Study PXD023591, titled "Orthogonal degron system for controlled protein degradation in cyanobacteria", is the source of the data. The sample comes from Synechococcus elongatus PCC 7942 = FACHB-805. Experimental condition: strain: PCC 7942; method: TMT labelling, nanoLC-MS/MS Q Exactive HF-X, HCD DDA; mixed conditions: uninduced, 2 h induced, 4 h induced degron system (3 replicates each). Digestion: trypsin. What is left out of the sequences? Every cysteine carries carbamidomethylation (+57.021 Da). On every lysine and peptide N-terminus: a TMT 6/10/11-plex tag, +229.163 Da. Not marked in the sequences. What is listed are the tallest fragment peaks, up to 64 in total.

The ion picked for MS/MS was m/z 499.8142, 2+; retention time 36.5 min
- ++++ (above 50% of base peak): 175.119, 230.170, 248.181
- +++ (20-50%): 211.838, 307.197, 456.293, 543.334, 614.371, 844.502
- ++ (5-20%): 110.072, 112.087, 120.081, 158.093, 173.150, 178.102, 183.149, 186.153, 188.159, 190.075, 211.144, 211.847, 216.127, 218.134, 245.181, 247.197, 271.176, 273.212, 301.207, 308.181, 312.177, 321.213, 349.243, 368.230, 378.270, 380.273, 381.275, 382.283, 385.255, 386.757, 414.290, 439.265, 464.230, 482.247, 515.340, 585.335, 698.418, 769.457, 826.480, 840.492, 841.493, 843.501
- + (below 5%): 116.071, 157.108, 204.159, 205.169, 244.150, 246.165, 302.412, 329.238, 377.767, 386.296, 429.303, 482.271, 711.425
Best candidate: ALEAPLR (99%)
Modified residues: only the fixed ones; Elemental formula: C42[13C]4H80N11[15N]O12; Monoisotopic mass: 997.6123 Da; Precursor error: +1.5 ppm; Bonds covered: 6 of 6; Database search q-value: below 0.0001; Protein match: Chaperonin GroEL 2 (groEL2, Q5N3T6); Residues: 447-453; Taxon: Synechococcus sp.; Order not shown by the fragments: none
Fragment ions: y1 +R 175.119, y3 +PL 385.255, y4 +A 456.293, y5 +E 585.335, y6 +L 698.418, b1 +A 301.207, b2 +L 414.290, b3 +E 543.334, b4 +A 614.371, b5 +P 711.425, y1-H2O 157.108, y1-NH3 158.093, y2-NH3 271.176, y3-NH3 368.230, y4-NH3 439.265, a1 273.212, a2 386.296, a3 515.340, imm. R-NH3 112.087, tag ion 230.170